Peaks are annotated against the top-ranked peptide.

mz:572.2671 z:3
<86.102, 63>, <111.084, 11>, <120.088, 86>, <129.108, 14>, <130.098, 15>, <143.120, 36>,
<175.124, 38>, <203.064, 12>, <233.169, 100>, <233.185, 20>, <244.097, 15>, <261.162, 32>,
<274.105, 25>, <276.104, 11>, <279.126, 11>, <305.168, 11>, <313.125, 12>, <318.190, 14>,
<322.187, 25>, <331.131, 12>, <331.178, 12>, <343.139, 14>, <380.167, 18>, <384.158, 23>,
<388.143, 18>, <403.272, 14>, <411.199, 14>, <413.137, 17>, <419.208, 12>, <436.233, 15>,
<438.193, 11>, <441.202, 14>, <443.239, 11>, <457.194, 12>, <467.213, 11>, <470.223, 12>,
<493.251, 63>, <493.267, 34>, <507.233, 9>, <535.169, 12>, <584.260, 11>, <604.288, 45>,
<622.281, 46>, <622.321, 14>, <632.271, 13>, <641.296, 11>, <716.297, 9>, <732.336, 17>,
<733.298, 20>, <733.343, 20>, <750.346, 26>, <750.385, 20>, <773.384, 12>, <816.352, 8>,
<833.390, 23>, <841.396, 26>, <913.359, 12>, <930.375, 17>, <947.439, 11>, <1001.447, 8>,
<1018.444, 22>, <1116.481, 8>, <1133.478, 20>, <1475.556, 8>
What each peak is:
175.124 y1
322.187 y2
436.233 y3
493.251 y4
622.281 y5
750.346 y6
261.162 b2
318.190 b3
305.168 y2-17
419.208 y3-17
604.288 y5-18
732.336 y6-18
733.343 y6-17
833.390 y7-64
947.439 b9-18
233.169 a2
274.105 int. SDA
388.143 int. SDAN
ID: FIGISDANM(+15.99)QEGNFR
Assignment confidence: firm, 99%
Mods: oxidation on M9
Formula: C73H111N21O25S
Precursor mass error: +0.8 ppm
Protein match: Aspartyl/glutamyl-tRNA(Asn/Gln) amidotransferase subunit B (gatB, O25372)
Residues: 176-190
Neutral mass: 1713.779 Da

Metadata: Recorded for this sample: organism: Helicobacter pylori. Proteolysis: trypsin.